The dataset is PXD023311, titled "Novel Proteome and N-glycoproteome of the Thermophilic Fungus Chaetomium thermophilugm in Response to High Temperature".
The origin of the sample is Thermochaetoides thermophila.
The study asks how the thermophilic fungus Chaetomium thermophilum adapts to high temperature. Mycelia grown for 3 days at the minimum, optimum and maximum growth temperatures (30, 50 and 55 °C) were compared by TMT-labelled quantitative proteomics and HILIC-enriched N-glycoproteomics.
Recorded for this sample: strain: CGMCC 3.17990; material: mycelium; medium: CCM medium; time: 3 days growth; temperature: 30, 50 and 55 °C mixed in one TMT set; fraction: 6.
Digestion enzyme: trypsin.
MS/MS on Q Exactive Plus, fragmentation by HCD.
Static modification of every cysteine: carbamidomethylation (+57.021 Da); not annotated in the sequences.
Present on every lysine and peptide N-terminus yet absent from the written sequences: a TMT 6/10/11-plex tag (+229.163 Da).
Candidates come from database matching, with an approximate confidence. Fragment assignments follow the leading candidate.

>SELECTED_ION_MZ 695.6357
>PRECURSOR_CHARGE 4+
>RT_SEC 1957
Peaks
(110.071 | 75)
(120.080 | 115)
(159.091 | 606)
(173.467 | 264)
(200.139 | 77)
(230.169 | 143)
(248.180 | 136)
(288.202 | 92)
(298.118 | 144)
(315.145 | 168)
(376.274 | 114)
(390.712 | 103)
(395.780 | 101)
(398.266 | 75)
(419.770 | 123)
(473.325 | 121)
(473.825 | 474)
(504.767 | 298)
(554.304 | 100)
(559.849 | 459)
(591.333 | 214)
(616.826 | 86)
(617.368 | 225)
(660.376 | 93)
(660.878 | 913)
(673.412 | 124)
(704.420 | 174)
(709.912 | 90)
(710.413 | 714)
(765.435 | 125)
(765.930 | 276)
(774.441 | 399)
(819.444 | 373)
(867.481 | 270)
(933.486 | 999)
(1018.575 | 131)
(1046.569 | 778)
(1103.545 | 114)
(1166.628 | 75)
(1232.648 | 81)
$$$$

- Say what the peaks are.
  376.27 = y1 +K, 395.78 = y3 2+ +GK, 473.83 = y5 2+ +GV, 559.85 = y7 2+ +GD, 617.37 = y8 2+ +D, 660.88 = y9 2+ +S, 710.41 = y10 2+ +V, 774.44 = y11 2+ +Q, 867.48 = y12 2+ +W, 591.33 = b3 +VFD, 704.42 = b4 +L, 819.44 = b5 +D, 933.49 = b6 +N, 1046.57 = b7 +I, 1232.65 = b8 +W, 765.44 = y11-H2O 2+, 765.93 = y11-NH3 2+, 1018.58 = a7, 315.15 = int WQ, 120.08 = imm F, 159.09 = imm W, 230.17 = whole tag

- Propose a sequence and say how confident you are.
  VFDLDNIWQVSDGDGVGKK, probability 0.99

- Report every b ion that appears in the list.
  b3, b4, b5, b6, b7 and b8.

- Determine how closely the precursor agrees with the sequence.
  The m/z should be 695.6363 in theory, so the error is -0.9 ppm.